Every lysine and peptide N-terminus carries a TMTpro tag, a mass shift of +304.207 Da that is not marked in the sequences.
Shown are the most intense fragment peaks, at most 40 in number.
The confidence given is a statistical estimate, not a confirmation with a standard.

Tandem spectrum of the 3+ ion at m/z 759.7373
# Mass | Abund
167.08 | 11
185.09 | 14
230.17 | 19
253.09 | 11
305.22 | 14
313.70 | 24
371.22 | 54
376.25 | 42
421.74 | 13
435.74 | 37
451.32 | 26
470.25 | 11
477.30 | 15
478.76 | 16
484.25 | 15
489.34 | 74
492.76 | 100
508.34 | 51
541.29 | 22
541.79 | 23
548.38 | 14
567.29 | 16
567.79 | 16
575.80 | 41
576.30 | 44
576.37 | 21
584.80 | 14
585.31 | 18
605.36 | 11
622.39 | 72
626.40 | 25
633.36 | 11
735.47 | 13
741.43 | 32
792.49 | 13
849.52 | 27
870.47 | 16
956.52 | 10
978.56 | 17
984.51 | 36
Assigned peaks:
y1	451.32
y2	508.34
y3	622.39
y4	735.47
y5	792.49
y6	849.52
y7	978.56
b1	376.25
b2	489.34
b3	626.40
b3++	313.70
b4	741.43
b4++	371.22
b5	870.47
b5++	435.74
b6	984.51
b6++	492.76
b7++	541.29
b8++	584.80
y3-NH3	605.36
b6-NH3++	484.25
b8-H2O++	575.80
a6	956.52
int. PS-H2O	167.08
int. PS	185.09
int. HD	253.09
whole tag	305.22
b7++ iso1	541.79
b8-H2O++ iso1	576.30
b8++ iso1	585.31
Likeliest peptide: AIHDENPSMEGGINGK
Confidence: 99%
Modifications: only the fixed ones; Monoisotopic mass: 2276.1716 Da; Precursor error: +8.1 ppm; Matched intensity: 86%; Backbone bonds with an ion: 15 of 15; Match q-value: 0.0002; Source protein: DNA (cytosine-5)-methyltransferase 1 (Dnmt1, P13864); Position in protein: 447-462; Organism: Mus musculus; Measured neutral mass: 2276.190 Da

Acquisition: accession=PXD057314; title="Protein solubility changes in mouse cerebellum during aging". Sample: Mus musculus. The sample: run type: fraction series; material: cerebellum; fraction: 54. enzyme=trypsin. Setup: Orbitrap Exploris 480, HCD.